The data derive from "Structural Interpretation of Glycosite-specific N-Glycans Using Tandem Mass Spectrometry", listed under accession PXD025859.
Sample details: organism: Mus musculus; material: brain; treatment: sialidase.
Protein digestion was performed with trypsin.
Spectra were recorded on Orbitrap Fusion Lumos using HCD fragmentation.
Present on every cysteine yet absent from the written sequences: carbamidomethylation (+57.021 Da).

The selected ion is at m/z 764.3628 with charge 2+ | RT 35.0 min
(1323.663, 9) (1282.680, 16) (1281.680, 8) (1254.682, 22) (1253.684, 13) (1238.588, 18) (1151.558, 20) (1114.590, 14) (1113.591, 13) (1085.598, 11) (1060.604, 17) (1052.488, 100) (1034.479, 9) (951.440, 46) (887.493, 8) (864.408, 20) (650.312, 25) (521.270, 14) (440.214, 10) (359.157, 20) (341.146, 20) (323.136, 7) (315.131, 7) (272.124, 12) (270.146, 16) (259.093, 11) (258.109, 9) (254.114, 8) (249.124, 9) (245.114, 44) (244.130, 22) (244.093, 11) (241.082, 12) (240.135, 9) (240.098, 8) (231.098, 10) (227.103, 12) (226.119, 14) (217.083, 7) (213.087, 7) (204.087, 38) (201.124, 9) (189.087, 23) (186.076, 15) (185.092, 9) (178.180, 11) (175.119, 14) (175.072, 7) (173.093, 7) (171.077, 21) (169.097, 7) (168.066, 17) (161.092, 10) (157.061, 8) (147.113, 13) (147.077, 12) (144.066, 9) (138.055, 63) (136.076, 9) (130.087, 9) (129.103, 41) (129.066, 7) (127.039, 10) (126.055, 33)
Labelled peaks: y1 +R = 175.119, y5 = 521.270, y6 +Q[+0.9840] = 650.312, y8 +VN[+0.9840] = 864.408, y9 +S = 951.440, y10 +T = 1052.488, y11 +V = 1151.558, y12 +S = 1238.588, b2 +TS = 189.087, y10-H2O = 1034.479, b2-H2O = 171.077, b3-H2O = 272.124, b4-H2O = 359.157, a2 = 161.092
Matches:
1. TSTSVTSVN[+0.9840]Q[+0.9840]ASTSR (prob. 98%)
Calculated mass: 1526.7060 Da
Error: +3.3 ppm
Matched intensity: 33%
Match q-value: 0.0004
Measured neutral mass: 1526.711 Da